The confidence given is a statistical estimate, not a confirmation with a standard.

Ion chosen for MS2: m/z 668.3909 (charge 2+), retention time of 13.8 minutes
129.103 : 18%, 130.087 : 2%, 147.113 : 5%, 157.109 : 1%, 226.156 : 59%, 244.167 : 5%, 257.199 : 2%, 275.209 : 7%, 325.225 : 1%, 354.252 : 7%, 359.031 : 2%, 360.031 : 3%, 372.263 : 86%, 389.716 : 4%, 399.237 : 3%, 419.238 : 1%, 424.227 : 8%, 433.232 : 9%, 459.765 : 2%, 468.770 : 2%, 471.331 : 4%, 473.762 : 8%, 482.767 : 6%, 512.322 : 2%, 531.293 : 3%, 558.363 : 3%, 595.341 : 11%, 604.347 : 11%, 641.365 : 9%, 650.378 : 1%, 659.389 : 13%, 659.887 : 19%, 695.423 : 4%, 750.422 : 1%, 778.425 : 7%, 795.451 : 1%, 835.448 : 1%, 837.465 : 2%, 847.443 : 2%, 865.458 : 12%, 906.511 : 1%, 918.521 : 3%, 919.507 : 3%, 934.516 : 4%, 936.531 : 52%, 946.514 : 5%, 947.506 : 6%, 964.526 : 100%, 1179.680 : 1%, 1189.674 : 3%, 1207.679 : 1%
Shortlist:
  RLEIEHSVPKK	0.99
Calculated mass: 1334.7670 Da
Organism: Homo sapiens
Peak labels:
129.103,y1-H2O+
130.087,y1-NH3+
147.113,y1+
226.156,PK internal
257.199,y2-H2O+
275.209,y2+
325.225,VPK internal
354.252,y3-H2O+
372.263,y3+
389.716,b6++
399.237,b3+
424.227,b7-H2O++
433.232,b7++
471.331,y4+
473.762,b8-H2O++
482.767,b8++
512.322,b4+
531.293,b9++
558.363,y5+
595.341,b10++
641.365,b5+
659.389,parent-H2O++
659.887,parent-NH3++
695.423,y6+
778.425,b6+
837.465,a7+
847.443,b7-H2O+
865.458,b7+
936.531,a8+
946.514,b8-H2O+
947.506,b8-NH3+
964.526,b8+
1179.680,y10+
1189.674,b10+

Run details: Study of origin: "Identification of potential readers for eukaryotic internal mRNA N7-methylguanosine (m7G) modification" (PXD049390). Organism of origin: Homo sapiens. Recorded for this sample: strain: HepG2; material: cell lysate; extract: biotinylated RNA probe streptavidin pull-down; fraction: gel band 04. The proteins had been digested by trypsin. MS instrument: Orbitrap Fusion Lumos.